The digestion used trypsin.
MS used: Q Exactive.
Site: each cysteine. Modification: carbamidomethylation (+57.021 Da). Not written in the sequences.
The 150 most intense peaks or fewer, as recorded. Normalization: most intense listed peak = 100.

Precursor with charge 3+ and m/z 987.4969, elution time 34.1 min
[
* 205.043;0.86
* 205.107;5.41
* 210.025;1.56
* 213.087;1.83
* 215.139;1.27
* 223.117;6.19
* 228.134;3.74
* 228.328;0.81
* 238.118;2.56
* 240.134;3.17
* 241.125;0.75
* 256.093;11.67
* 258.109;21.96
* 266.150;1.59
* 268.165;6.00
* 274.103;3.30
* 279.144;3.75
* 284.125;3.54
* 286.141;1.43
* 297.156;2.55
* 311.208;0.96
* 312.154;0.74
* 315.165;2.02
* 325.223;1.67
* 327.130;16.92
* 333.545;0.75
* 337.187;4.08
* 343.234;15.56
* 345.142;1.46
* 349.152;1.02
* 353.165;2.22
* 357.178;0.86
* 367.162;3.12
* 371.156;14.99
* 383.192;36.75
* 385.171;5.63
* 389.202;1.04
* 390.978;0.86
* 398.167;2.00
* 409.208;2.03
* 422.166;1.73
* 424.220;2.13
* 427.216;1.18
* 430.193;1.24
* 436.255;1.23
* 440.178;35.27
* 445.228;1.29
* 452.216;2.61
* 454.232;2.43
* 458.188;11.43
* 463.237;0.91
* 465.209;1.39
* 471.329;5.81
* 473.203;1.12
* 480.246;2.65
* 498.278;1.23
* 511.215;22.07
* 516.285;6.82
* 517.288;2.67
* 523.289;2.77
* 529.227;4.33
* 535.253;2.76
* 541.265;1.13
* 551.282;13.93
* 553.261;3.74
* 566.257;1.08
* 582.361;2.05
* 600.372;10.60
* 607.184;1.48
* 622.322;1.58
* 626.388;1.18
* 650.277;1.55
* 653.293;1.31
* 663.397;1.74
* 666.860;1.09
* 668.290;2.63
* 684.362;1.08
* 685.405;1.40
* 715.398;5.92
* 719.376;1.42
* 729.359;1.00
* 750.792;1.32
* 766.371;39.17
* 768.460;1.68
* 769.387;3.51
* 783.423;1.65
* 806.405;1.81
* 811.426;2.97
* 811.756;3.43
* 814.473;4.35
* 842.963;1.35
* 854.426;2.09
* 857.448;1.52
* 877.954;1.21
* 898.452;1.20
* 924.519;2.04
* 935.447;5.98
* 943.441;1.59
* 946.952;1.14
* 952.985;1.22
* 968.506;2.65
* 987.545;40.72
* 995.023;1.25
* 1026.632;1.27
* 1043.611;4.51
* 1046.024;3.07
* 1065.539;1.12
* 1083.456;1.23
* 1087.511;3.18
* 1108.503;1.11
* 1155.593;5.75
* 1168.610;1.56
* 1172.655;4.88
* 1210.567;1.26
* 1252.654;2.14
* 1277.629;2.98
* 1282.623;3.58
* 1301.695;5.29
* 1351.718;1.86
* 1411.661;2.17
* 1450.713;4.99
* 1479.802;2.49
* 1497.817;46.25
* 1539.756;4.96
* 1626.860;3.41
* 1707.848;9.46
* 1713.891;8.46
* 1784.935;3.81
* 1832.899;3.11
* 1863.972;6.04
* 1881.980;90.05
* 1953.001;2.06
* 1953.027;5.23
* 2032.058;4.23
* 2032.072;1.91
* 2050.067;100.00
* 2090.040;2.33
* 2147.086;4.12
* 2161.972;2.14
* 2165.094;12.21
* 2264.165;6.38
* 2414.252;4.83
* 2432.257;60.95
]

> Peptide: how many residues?
29 residues in total.

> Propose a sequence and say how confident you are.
{"[Acetyl]-AAADSAPAVDPAPASEPVEETKVDEKPVK": "99%"}

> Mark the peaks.
mz,ion
213.087,int(DP)
228.134,a_3+
238.118,b_3-H2O+
240.134,int(APA)
256.093,int(ADS-H2O)
258.109,int(AAD)
266.150,int(PAP)
268.165,int(PAV)
274.103,int(ADS)
284.125,int(DPA)
286.141,int(AVD)
312.154,int(VDP)
325.223,y_3-H2O+
337.187,int(PAPA)
343.234,y_3+
345.142,int(AADS)
371.156,b_4+
383.192,int(PAVD)
385.171,int(PASE)
424.220,int(PAPAS)
430.193,a_5+
440.178,b_5-H2O+
458.188,b_5+
471.329,y_4+
480.246,int(PAVDP)
511.215,b_6-H2O+
529.227,b_6+
551.282,int(PAVDPA)
553.261,int(PAPASE)
582.361,y_5-H2O+
600.372,y_5+
684.362,int(PVEETK)
715.398,y_6+
814.473,y_7+
857.448,y_15++
968.506,y_18-NH3++
1043.611,y_9+
1172.655,y_10+
1301.695,y_11+
1479.802,y_13-H2O+
1497.817,y_13+
1626.860,y_14+
1713.891,y_15+
1784.935,y_16+
1863.972,y_17-H2O+
1881.980,y_17+
1953.027,y_18+
2032.058,y_19-H2O+
2050.067,y_19+
2147.086,y_20-H2O+
2165.094,y_20+
2264.165,y_21+
2414.252,y_23-H2O+
2432.257,y_23+